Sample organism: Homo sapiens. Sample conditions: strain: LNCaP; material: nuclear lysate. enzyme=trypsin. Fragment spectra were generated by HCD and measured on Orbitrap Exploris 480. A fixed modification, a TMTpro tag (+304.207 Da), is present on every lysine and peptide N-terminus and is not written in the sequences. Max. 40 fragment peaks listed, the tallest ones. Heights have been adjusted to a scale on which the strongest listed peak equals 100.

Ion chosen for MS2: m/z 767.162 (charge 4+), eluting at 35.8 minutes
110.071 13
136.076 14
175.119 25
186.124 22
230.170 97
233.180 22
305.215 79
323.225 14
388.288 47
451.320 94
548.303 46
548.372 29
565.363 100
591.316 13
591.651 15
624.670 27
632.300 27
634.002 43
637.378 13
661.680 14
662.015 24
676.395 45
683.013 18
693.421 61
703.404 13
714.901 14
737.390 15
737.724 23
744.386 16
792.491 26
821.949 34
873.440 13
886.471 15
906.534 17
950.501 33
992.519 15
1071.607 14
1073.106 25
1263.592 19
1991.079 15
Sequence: GRMSMKEVDEQM[+15.9949]LNVQNK
Chance of being right: 99%
Elemental formula: C110[13C]21H224N30[15N]6O40S3
Monoisotopic mass: 3064.6289 Da
Explained intensity: 54%
Bonds covered: 10 of 17
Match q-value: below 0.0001
Order not shown by the fragments: G1-E7, V8-D9
Ion assignments: {"whole tag": 305.215, "y_1": 451.320, "b_9 3+": 548.303, "y_2": 565.363, "b_10 3+": 591.316, "b_10 3+ 13C": 591.651, "b_11 3+": 634.002, "y_3-NH3": 676.395, "b_12 3+": 683.013, "y_3": 693.421, "b_7 2+": 714.901, "y_4": 792.491, "b_9 2+": 821.949, "b_10 2+": 886.471, "y_5": 906.534, "b_11 2+": 950.501}